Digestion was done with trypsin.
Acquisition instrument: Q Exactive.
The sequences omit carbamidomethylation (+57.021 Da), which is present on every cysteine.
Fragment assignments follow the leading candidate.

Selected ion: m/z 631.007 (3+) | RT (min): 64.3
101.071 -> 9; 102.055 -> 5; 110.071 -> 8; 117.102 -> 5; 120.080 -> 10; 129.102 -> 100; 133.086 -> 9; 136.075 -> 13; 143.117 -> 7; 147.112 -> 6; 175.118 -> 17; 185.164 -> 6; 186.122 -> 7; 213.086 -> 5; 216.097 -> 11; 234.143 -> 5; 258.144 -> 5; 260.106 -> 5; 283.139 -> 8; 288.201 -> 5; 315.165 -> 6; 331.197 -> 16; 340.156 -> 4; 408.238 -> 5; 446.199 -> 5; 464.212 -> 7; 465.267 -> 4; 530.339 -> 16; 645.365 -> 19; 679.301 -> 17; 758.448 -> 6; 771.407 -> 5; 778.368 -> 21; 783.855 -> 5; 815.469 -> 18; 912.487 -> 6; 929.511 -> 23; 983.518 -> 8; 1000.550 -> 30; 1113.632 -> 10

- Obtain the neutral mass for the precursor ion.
  Multiplying (m/z − 1.00728) by 3 gives a neutral mass of 1889.999 Da.

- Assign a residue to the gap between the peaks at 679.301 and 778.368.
  The separation is 99.067, consistent with valine (V) at residue mass 99.068.

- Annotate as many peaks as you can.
  immonium Q = 101.07 | immonium Y = 136.08 | y1 = 175.12 | internal-GK = 186.12 | internal-SQ = 216.10 | b3-H2O = 283.14 | y2 = 288.20 | internal-SQV = 315.17 | b6++ = 340.16 | y7++ = 408.24 | b4-H2O = 446.20 | b4 = 464.21 | y4 = 530.34 | y5 = 645.37 | b6 = 679.30 | y6 = 758.45 | b7 = 778.37 | y7 = 815.47 | y8-NH3 = 912.49 | y8 = 929.51 | y9-NH3 = 983.52 | y9 = 1000.55 | y10 = 1113.63

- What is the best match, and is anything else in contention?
  DGKYSQVLANGLDNKLR
Confidence in the match: high, 99%

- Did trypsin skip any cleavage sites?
  2 skipped, after K3 and K15.